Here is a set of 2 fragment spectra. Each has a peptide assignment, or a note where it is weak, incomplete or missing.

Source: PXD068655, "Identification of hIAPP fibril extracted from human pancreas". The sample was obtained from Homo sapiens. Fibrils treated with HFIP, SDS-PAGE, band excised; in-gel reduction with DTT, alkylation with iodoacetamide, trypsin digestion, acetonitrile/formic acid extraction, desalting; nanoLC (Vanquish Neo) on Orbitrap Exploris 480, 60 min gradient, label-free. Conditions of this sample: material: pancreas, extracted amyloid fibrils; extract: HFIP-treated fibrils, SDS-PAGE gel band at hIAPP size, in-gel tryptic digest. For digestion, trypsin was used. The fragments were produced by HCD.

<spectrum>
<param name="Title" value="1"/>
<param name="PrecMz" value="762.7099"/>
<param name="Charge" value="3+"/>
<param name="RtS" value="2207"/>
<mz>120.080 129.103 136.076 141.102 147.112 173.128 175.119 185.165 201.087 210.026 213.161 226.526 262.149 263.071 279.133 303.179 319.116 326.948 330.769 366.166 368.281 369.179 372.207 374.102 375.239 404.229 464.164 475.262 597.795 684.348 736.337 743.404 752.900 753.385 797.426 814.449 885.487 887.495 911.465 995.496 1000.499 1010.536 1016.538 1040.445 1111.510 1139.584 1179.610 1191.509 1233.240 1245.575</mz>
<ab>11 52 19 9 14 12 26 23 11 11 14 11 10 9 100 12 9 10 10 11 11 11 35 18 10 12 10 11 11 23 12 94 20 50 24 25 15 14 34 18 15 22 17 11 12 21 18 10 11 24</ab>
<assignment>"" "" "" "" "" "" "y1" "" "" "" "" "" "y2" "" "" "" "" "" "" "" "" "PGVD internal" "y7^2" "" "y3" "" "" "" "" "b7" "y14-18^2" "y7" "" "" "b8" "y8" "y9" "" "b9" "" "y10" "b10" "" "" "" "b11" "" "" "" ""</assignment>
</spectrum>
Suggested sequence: RGQVGGEINVEM[Oxidation]DAAPGVDLSR
Estimated confidence: 99%
Other candidates: none close
Intensity explained: 38%
Protein: Keratin, type I cytoskeletal 17 (KRT17, Q04695)
Taxon: Homo sapiens

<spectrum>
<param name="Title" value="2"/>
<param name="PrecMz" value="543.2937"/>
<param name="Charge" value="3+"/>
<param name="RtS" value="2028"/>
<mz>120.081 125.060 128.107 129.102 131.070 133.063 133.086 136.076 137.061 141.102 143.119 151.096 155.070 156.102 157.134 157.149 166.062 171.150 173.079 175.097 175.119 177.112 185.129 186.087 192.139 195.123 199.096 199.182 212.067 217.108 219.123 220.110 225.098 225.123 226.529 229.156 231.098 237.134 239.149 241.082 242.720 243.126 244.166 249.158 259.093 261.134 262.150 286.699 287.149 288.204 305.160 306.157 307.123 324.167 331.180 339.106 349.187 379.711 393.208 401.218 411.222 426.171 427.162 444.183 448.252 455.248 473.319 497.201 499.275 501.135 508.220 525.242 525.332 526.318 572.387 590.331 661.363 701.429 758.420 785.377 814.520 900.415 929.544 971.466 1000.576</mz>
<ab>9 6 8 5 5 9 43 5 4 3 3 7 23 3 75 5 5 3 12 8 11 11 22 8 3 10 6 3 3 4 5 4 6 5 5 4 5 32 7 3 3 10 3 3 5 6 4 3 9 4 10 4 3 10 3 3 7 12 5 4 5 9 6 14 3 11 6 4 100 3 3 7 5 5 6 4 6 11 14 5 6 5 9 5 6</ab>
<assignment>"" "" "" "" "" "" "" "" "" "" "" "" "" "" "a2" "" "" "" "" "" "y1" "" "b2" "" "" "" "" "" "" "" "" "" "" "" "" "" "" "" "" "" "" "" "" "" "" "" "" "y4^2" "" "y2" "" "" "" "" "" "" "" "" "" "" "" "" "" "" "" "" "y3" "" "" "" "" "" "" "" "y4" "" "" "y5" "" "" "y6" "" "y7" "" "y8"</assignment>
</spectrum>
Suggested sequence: ALEEANADLEVK[Carbamidomethyl]IR
Estimated confidence: 75%
Other candidates: none close